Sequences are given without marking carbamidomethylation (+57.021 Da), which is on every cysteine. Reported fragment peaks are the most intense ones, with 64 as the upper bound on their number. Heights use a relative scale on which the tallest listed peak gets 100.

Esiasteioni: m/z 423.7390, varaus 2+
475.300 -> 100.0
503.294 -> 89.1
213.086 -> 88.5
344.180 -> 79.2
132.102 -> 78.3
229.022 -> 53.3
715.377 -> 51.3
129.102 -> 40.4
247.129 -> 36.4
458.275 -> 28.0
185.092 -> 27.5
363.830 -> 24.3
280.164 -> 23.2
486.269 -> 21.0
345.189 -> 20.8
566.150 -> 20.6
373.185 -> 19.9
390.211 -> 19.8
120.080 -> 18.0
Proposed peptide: KFNIPDL, 0.98
Modifications: none
Monoisotopic mass: 845.4647 Da
Error: -1.5 ppm
Cleavages seen: 4 of 6
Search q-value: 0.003
Precursor neutral mass: 845.463 Da
Identified fragments: 120.080 -> F immonium, 132.102 -> y1, 185.092 -> PD-28 internal, 213.086 -> PD internal, 247.129 -> y2, 344.180 -> y3, 373.185 -> b3-17, 390.211 -> b3, 475.300 -> a4, 486.269 -> b4-17, 503.294 -> b4, 715.377 -> b6

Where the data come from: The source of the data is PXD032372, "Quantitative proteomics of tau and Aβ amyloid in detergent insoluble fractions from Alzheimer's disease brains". Sample: Homo sapiens. Sample details: material: frontal cortex; clinical group: Alzheimer's disease. Proteins were subjected to digestion with Lys-N. MS2 spectra: HCD, acquired on Orbitrap Eclipse.